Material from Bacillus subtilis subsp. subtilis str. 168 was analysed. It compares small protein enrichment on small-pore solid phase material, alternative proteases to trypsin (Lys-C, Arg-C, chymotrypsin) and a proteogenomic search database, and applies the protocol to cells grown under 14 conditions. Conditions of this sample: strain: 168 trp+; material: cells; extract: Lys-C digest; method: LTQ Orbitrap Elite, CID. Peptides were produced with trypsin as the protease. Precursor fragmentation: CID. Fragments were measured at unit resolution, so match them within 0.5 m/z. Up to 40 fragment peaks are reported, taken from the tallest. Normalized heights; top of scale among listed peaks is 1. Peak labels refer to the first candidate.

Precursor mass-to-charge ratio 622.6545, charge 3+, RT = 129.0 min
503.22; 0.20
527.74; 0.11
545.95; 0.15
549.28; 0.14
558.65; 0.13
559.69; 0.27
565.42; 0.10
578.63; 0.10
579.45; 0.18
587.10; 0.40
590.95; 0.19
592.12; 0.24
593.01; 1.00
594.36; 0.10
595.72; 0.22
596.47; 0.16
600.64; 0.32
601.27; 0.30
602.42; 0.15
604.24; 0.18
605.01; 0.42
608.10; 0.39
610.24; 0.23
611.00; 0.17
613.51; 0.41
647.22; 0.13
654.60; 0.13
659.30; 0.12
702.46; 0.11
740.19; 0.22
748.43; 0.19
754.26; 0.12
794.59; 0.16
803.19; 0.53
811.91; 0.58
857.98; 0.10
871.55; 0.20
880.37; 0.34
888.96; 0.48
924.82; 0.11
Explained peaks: 647.22 is y6 | 748.43 is y7 +T | 601.27 is b5 | 503.22 is b8++ +EQF | 610.24 is b10++ +LT | 803.19 is b14++ | 888.96 is b15++ +K[Carbamyl] | 593.01 is b15+++ | 702.46 is b12-H2O++ or a6 | 602.42 is b5 isotope
Suggested sequence: TKEEIEQFLTDSLAK[Carbamyl]A (fairly confident)
Matched intensity: 34% | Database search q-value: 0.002 | Protein: Thioredoxin-like protein YtpP (ytpP, O34357) | Protein's organism: Bacillus subtilis